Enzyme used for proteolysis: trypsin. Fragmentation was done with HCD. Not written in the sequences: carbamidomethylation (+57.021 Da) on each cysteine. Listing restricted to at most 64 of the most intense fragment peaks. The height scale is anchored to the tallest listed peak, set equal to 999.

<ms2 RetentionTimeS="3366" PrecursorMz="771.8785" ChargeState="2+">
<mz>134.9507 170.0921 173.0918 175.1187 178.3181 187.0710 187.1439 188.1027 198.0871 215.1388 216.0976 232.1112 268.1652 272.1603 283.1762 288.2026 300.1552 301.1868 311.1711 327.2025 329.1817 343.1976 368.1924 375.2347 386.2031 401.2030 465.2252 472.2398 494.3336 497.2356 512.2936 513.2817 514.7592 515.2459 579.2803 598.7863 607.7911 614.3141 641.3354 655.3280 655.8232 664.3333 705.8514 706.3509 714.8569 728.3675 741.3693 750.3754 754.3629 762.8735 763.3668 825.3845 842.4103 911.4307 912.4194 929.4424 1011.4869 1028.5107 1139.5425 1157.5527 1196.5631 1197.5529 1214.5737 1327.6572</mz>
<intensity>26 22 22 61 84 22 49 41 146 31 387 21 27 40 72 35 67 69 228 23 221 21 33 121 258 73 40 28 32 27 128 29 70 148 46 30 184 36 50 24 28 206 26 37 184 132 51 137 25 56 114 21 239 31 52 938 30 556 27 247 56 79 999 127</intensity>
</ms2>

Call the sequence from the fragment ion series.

Given a precursor m/z of 771.8785 and a charge of 2+, the neutral mass equals 1541.742 Da.

y ladder, read from the C-terminal end, beginning with water plus a proton (19.018):
y1 175.1187: +156.1009 = R
y2 288.2026: +113.0839 = L/I
y3 375.2347: +87.0321 = S
y4 512.2936: +137.0589 = H
y5 641.3354: +129.0418 = E
y6 728.3675: +87.0321 = S
y7 842.4103: +114.0428 = N
y8 929.4424: +87.0321 = S
y9 1028.5107: +99.0683 = V
y10 1157.5527: +129.0420 = E
y11 1214.5737: +57.0210 = G
y12 1327.6572: +113.0835 = L/I
MH+ minus the last y ion: 215.09 = a gap, perhaps N + T, or Q + S

b fragments, read from the N-terminus, starting with one proton (1.007):
b2 216.0976: +215.0903 = a gap, perhaps N + T, or Q + S
b3 329.1817: +113.0841 = L/I
b4 386.2031: +57.0214 = G
b5 515.2459: +129.0428 = E
b6 614.3141: +99.0682 = V

So far the sequence reads [215.0903 Da]LGEVSNSEHSLR, with masses in place of the unread parts. Mass does not tell L from I, so L stands for either.

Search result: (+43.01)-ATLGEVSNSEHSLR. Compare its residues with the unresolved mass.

Gap 215.0903 -> (+43.01)-AT (215.091)
The whole peptide comes to 1541.743 Da, against 1541.742 measured.

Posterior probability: 85%
What each peak is: {"175.1187": "y1", "288.2026": "y2", "375.2347": "y3", "512.2936": "y4", "641.3354": "y5", "728.3675": "y6", "842.4103": "y7", "929.4424": "y8", "465.2252": "y8^2+", "1028.5107": "y9", "514.7592": "y9^2+", "1157.5527": "y10", "579.2803": "y10^2+", "1214.5737": "y11", "607.7911": "y11^2+", "1327.6572": "y12", "664.3333": "y12^2+", "714.8569": "y13^2+", "216.0976": "b2", "329.1817": "b3", "386.2031": "b4", "515.2459": "b5", "614.3141": "b6", "825.3845": "y7-NH3", "911.4307": "y8-H2O", "912.4194": "y8-NH3", "1011.4869": "y9-NH3", "1139.5425": "y10-H2O", "1196.5631": "y11-H2O", "1197.5529": "y11-NH3", "598.7863": "y11-H2O^2+", "655.3280": "y12-H2O^2+", "655.8232": "y12-NH3^2+", "705.8514": "y13-H2O^2+", "198.0871": "b2-H2O", "311.1711": "b3-H2O", "368.1924": "b4-H2O", "497.2356": "b5-H2O", "188.1027": "a2", "301.1868": "a3", "762.8735": "prec-H2O^2+", "763.3668": "prec-NH3^2+", "187.0710": "int GE", "187.1439": "int TL-CO", "215.1388": "int TL", "272.1603": "int TLG", "300.1552": "int LGE", "401.2030": "int TLGE", "706.3509": "y13-H2O^2+ isotope"}